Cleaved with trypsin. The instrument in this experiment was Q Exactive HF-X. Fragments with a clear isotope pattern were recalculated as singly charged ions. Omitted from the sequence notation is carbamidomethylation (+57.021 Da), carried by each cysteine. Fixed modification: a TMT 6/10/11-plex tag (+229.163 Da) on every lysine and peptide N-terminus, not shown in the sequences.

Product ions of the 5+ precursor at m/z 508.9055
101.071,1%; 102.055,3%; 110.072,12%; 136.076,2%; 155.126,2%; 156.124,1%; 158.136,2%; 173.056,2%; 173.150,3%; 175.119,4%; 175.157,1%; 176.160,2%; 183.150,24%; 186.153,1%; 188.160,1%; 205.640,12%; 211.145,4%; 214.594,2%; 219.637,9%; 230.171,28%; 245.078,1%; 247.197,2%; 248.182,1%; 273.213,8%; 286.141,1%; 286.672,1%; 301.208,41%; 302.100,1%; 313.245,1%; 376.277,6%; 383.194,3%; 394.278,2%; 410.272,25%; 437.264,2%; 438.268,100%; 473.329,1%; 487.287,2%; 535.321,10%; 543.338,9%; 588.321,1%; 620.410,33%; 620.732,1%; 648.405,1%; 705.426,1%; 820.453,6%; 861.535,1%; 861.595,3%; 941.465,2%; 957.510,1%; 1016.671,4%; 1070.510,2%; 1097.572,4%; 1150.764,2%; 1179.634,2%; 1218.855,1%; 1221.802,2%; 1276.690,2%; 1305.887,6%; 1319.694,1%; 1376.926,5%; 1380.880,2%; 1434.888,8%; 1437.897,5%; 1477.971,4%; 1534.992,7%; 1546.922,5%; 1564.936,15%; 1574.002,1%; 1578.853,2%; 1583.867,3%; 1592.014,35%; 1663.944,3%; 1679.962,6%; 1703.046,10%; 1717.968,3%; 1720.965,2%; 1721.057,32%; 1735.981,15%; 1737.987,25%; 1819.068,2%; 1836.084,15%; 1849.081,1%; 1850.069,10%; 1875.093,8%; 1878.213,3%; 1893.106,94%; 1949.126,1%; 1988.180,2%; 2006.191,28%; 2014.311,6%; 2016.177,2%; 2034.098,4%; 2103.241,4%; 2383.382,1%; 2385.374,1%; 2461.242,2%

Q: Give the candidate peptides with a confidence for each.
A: AHPLGDEGGTASKKQK
Chance of being right: 99%

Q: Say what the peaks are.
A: y(1) 376.277, y(3) 861.595, y(4) 1218.855, y(5) 1305.887, y(6) 1376.926, y(7) 1477.971, y(8) 1534.992, y(9) 1592.014, y(10) 1721.057, y(11) 1836.084, y(12) 1893.106, y(13) 2006.191, y(14) 2103.241, b(1) 301.208, b(2) 438.268, b(2)++ 219.637, b(3) 535.321, b(4) 648.405, b(5) 705.426, b(6) 820.453, y(9)-H2O 1574.002, y(10)-H2O 1703.046, y(11)-NH3 1819.068, y(12)-H2O 1875.093, y(13)-H2O 1988.180, a(1) 273.213, a(2) 410.272, a(4) 620.410, int. GD 173.056, int. PL-CO 183.150, int. PL 211.145, int. DE 245.078, int. LGD 286.141, int. GDE 302.100, int. PLGD 383.194, imm(Q) 101.071, imm(E) 102.055, imm(H) 110.072, cleaved tag 230.171

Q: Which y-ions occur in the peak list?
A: y1, y3, y4, y5, y6, y7, y8, y9, y10, y11, y12, y13 and y14.